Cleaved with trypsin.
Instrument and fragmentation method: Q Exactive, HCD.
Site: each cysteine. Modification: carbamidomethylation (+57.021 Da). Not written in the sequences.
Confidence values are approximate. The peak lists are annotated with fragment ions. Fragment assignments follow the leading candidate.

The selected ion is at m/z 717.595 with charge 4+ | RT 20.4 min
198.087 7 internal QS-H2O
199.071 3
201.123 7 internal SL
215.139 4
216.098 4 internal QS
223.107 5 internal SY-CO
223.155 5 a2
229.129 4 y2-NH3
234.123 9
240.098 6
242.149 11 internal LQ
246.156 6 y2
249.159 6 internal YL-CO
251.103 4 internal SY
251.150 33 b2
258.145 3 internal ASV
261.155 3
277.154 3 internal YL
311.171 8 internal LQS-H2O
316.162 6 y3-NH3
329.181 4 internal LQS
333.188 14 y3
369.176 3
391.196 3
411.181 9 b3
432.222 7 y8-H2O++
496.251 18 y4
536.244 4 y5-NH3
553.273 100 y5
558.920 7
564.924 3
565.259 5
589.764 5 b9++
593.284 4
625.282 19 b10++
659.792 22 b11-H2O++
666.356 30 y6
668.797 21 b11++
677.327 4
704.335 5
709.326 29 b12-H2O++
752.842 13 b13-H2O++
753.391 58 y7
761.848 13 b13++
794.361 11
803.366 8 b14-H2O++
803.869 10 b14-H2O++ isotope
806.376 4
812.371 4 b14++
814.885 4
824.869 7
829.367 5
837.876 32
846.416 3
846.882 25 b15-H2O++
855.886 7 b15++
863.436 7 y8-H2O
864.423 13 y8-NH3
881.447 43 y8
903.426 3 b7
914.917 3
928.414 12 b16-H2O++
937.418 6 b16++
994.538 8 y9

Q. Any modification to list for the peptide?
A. Yes. Modification entry: oxidation on M8.

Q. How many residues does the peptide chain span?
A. The peptide is 25 residues long.

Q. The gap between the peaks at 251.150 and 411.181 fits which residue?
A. The residue matching the gap of 160.031 is cysteine (C) with carbamidomethylation, residue mass 160.031.

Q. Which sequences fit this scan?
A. LHCLQNHM(+15.99)QASVSTSYLQSLGYSAR (0.99)

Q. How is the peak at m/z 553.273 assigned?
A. At m/z 553.273: y5, corresponding to the last 5 residues (GYSAR), charge 1+.

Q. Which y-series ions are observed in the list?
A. y2, y3, y4, y5, y6, y7, y8 and y9.

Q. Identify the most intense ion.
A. At m/z 553.273 the ion is y5, which denotes the last 5 residues (GYSAR), charge 1+.

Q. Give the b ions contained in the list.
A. b2, b3, b7, b9, b10, b11, b13, b14, b15 and b16.